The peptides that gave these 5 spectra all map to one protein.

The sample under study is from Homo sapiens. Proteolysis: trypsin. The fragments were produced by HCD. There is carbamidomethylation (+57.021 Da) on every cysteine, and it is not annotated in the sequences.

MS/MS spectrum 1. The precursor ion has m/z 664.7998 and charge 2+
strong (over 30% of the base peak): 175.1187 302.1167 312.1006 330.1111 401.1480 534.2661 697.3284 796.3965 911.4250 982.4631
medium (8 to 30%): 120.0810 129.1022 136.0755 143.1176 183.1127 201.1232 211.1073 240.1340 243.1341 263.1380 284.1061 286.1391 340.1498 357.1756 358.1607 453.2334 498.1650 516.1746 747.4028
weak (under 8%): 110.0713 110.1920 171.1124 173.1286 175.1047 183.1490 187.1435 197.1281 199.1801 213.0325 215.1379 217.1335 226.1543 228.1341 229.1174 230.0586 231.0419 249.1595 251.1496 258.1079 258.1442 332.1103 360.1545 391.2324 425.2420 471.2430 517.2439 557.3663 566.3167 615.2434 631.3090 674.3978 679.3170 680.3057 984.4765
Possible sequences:
1) CSVADVYPFDR, 0.99
Assignments: 120.0810 is imm. F; 136.0755 is imm. Y; 175.1187 is y1; 230.0586 is b2-H2O; 240.1340 is int SVA-H2O; 258.1442 is int SVA; 286.1391 is int VAD; 360.1545 is int PFD; 517.2439 is y4-NH3; 534.2661 is y4; 679.3170 is y5-H2O; 680.3057 is y5-NH3; 697.3284 is y5; 796.3965 is y6; 911.4250 is y7; 982.4631 is y8

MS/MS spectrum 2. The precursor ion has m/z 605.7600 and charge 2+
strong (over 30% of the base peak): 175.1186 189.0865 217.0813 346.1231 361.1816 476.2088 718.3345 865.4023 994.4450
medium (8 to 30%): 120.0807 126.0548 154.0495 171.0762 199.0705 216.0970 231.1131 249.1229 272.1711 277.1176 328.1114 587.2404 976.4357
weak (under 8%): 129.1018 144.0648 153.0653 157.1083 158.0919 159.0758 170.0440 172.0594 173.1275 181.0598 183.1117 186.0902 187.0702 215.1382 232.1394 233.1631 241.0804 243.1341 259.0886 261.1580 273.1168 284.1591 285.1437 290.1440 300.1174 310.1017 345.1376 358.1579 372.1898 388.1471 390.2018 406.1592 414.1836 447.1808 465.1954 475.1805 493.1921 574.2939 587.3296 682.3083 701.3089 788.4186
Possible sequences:
1) SQ(deam)EFLEDADR, 0.90
Assignments: 120.0807 is imm. F; 157.1083 is y1-H2O; 158.0919 is y1-NH3; 159.0758 is int DA-CO; 175.1186 is y1; 187.0702 is int DA; 189.0865 is a2; 199.0705 is b2-H2O; 215.1382 is int LE-CO; 217.0813 is b2; 233.1631 is int FL-CO; 243.1341 is int LE; 249.1229 is int EF-CO; 261.1580 is int FL; 273.1168 is y2-NH3; 277.1176 is int EF; 290.1440 is y2; 328.1114 is b3-H2O; 346.1231 is b3; 358.1579 is int LED; 361.1816 is y3; 372.1898 is int EFL-H2O; 388.1471 is int Q(deam)EF-H2O; 390.2018 is int EFL; 406.1592 is int Q(deam)EF; 465.1954 is a4; 475.1805 is b4-H2O; 476.2088 is y4; 493.1921 is b4; 587.2404 is y5-H2O; 701.3089 is y6-NH3; 718.3345 is y6; 865.4023 is y7; 976.4357 is y8-H2O; 994.4450 is y8

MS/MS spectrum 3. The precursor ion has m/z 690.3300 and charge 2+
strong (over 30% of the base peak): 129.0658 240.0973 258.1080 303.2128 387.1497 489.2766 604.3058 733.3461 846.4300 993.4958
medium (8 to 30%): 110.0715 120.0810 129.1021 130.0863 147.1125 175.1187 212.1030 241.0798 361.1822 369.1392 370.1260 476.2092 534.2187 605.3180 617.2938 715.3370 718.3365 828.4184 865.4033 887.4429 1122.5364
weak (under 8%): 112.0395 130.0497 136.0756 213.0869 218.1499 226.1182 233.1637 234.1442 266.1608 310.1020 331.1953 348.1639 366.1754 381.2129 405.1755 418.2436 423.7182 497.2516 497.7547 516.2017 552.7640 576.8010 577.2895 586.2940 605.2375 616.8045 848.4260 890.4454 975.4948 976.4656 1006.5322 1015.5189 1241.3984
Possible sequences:
1) (ac)-SQEFLEDADRK, 0.90
Assignments: 120.0810 is imm. F; 129.1021 is y1-H2O; 130.0497 is b1; 130.0863 is y1-NH3; 147.1125 is y1; 240.0973 is b2-H2O; 241.0798 is b2-NH3; 258.1080 is b2; 303.2128 is y2; 369.1392 is b3-H2O; 370.1260 is b3-NH3; 387.1497 is b3; 405.1755 is int QEF; 418.2436 is y3; 423.7182 is y7(2+); 489.2766 is y4; 497.2516 is y8(2+); 534.2187 is b4; 552.7640 is y9-H2O(2+); 586.2940 is y5-H2O; 604.3058 is y5; 617.2938 is y10-NH3(2+); 715.3370 is y6-H2O; 733.3461 is y6; 828.4184 is y7-H2O; 846.4300 is y7; 975.4948 is y8-H2O; 976.4656 is y8-NH3; 993.4958 is y8; 1122.5364 is y9

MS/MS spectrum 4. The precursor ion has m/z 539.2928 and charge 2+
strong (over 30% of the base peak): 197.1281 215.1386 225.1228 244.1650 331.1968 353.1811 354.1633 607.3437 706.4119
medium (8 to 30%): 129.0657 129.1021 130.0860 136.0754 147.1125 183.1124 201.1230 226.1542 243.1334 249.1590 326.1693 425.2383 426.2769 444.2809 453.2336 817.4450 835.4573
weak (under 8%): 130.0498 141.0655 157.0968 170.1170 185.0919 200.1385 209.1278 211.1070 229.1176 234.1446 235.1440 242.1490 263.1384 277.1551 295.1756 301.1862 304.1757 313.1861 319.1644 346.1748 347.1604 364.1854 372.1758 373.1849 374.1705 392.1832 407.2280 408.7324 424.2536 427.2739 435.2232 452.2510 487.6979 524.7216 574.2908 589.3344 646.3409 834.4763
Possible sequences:
1) ELQ(deam)VYISPK, 0.99
Assignments: 129.1021 is y1-H2O; 130.0860 is y1-NH3; 136.0754 is imm. Y; 147.1125 is y1; 157.0968 is int SP-CO; 183.1124 is int IS-H2O; 185.0919 is int SP; 201.1230 is int IS; 215.1386 is a2; 225.1228 is b2-H2O; 226.1542 is y2-H2O; 229.1176 is int Q(deam)V; 235.1440 is int VY-CO; 243.1334 is b2; 244.1650 is y2; 249.1590 is int YI-CO; 263.1384 is int VY; 277.1551 is int YI; 304.1757 is y5(2+); 313.1861 is y3-H2O; 331.1968 is y3; 346.1748 is int YIS-H2O; 354.1633 is b3-H2O; 364.1854 is int YIS; 372.1758 is b3; 392.1832 is int Q(deam)VY; 444.2809 is y4; 453.2336 is b4-H2O; 589.3344 is y5-H2O; 607.3437 is y5; 706.4119 is y6; 817.4450 is y7-H2O; 835.4573 is y7

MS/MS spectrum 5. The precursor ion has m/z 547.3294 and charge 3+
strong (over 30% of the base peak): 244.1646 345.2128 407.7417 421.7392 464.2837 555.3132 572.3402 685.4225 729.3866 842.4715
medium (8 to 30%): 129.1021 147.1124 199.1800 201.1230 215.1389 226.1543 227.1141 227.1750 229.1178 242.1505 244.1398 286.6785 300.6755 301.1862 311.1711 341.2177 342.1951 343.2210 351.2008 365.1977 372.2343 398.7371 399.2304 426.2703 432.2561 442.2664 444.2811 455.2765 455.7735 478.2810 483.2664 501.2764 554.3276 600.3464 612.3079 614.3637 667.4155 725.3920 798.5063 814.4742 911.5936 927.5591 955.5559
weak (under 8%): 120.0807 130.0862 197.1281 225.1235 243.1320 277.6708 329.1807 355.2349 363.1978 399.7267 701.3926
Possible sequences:
1) SRKEVELIIQVTPK, 0.99
Assignments: 129.1021 is y1-H2O; 130.0862 is y1-NH3; 147.1124 is y1; 199.1800 is int LI-CO; 201.1230 is int VT; 215.1389 is int EL-CO; 225.1235 is int EL-H2O; 226.1543 is y2-H2O; 227.1141 is b2-NH3; 227.1750 is int LI; 229.1178 is int EV; 242.1505 is int IQ; 243.1320 is int EL; 244.1398 is b2; 244.1646 is y2; 277.6708 is y5-H2O(2+); 300.6755 is b5(2+); 311.1711 is int QVT-H2O; 329.1807 is int QVT; 341.2177 is int IQV; 345.2128 is y3; 355.2349 is int IIQ; 365.1977 is b6(2+); 372.2343 is b3; 421.7392 is b7(2+); 426.2703 is y4-H2O; 442.2664 is int IQVT; 444.2811 is y4; 478.2810 is b8(2+); 483.2664 is b4-H2O; 501.2764 is b4; 554.3276 is y5-H2O; 555.3132 is y5-NH3; 572.3402 is y5; 600.3464 is b5; 667.4155 is y6-H2O; 685.4225 is y6; 701.3926 is a6; 729.3866 is b6; 798.5063 is y7; 814.4742 is a7; 842.4715 is b7; 911.5936 is y8; 927.5591 is a8; 955.5559 is b8

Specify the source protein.
Vascular cell adhesion protein 1 (VCAM1, P19320).

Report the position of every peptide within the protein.
CSVADVYPFDR (137-147), SQEFLEDADR (161-170), SQEFLEDADRK (161-171), ELQVYISPK (216-224), SRKEVELIIQVTPK (588-601).

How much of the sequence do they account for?
Covered residues: 45/739 (6%).